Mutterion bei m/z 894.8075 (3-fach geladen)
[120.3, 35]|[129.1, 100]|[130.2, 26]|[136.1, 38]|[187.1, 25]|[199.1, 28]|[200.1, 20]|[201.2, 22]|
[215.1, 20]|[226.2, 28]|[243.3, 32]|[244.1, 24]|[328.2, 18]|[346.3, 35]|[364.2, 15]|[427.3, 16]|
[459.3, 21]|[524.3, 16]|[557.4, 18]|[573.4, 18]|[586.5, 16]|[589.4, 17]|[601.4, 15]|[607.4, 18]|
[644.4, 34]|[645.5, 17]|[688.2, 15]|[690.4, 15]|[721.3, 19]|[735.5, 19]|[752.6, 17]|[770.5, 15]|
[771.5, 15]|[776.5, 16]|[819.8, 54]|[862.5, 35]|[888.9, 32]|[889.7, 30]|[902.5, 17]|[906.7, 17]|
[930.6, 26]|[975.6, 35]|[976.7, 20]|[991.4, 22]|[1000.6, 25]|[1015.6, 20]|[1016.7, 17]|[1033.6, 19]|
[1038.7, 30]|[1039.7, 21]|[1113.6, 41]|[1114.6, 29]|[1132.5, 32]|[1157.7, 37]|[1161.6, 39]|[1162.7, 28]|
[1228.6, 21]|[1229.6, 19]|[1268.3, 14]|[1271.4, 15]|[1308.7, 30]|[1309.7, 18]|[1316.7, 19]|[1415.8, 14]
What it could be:
1. EPHGWVVDLVNKFGELGGFAAIQAK (prob. 0.99)
Mods: none
Mass error: +1.5 ppm
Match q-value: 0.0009
Protein match: Ubiquitin carboxyl-terminal hydrolase 24 (USP24, Q9UPU5)
Taxon: Homo sapiens
Residues whose order the peaks leave open: E1-P2, G4-W5, V6-L9, N11-K12, G14-E15, G17-F19, Q23-K25
Explained peaks:
346.3,y(3)
459.3,y(4)
601.4,y(6)
862.5,y(9)
975.6,y(10)
1161.6,y(12)
1308.7,y(13)
1038.7,y(20)^2
819.8,y(23)^3
364.2,b(3)
607.4,b(5)
1033.6,b(9)
1132.5,b(10)
129.1,y(1)-H2O
201.2,y(2)-NH3
328.2,y(3)-H2O
1015.6,b(9)-H2O
752.6,b(13)-H2O^2
199.1,a(2)
688.2,b(6)-H2O or b(12)^2
930.6,b(17)-H2O^2 or y(18)-H2O^2
1228.6,y(23)^2 or b(11)-H2O
888.9,precursor-H2O^3
120.3,Imm-F
976.7,y(10) M+1
1162.7,y(12) M+1
1309.7,y(13) M+1

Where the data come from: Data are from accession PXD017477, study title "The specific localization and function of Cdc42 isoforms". Biological source: Homo sapiens. Conditions of this sample: strain: HEK; material: cell lysate; extract: GFP-Trap immunoprecipitation, on-bead trypsin/LysC digest; time: 2 days after transfection. Peptides were produced with trypsin as the protease. The instrument in this experiment was Orbitrap Fusion; ions were fragmented by HCD. MS2 resolution: low (0.5 m/z tolerance).